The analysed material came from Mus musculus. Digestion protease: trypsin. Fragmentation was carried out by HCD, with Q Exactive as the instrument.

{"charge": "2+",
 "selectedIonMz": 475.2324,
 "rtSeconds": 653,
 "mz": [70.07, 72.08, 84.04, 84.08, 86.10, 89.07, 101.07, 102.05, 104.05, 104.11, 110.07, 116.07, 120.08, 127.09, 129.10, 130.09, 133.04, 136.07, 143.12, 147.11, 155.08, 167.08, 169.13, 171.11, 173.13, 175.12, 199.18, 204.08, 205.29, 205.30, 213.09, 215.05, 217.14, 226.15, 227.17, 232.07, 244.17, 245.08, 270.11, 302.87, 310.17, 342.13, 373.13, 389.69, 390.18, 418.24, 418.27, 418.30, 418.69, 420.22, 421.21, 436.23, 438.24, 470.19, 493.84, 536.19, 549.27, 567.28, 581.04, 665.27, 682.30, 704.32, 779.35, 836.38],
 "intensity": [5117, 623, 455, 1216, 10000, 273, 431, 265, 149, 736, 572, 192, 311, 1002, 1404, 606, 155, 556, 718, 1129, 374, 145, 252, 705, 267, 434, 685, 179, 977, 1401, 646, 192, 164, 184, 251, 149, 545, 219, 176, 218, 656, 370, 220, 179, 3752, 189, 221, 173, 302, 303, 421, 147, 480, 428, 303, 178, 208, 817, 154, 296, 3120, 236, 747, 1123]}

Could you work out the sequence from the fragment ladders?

The precursor sits at m/z 475.2324 with charge 2+, so the neutral mass is 948.450 Da.

y series, read from the C-terminus, beginning at water plus a proton (19.018):
y1 147.11: +128.09 = K
y2 310.17: +163.06 = Y
y3 438.24: +128.07 = Q
y4 567.28: +129.04 = E
y5 682.30: +115.02 = a gap consistent with D
y6 779.35: +97.05 = P
y7 836.38: +57.03 = G
From: last y ion; to: whole peptide (MH+); difference: 113.08 = L/I

The steps fix LGP<gap 115.02>EQYK, where a mass stands for residues that they leave open. Read L as L or I.

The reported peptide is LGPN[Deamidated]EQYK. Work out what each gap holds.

Gap 115.02 -> N[Deamidated] (115.027)
The peptide's calculated mass is 948.455 Da.

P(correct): 99%
Fragment annotation:
ion	m/z
y1	147.11
y2	310.17
y3	438.24
y4	567.28
y5	682.30
y6	779.35
y6++	390.18
y7	836.38
y7++	418.69
b2	171.11
y1-H2O	129.10
y1-NH3	130.09
y3-H2O	420.22
y3-NH3	421.21
y4-H2O	549.27
y5-NH3	665.27
a2	143.12
int GP-CO	127.09
int GP	155.08
int PN[Deamidated]	213.09
int N[Deamidated]E	245.08
int GPN[Deamidated]	270.11
int PN[Deamidated]E	342.13
int N[Deamidated]EQ	373.13
int PN[Deamidated]EQ	470.19
int N[Deamidated]EQY	536.19
Imm-P	70.07
Imm-E-H2O	84.04
Imm-K-NH3	84.08
Imm-L/I	86.10
Imm-Q	101.07
Imm-E	102.05
Imm-Y	136.07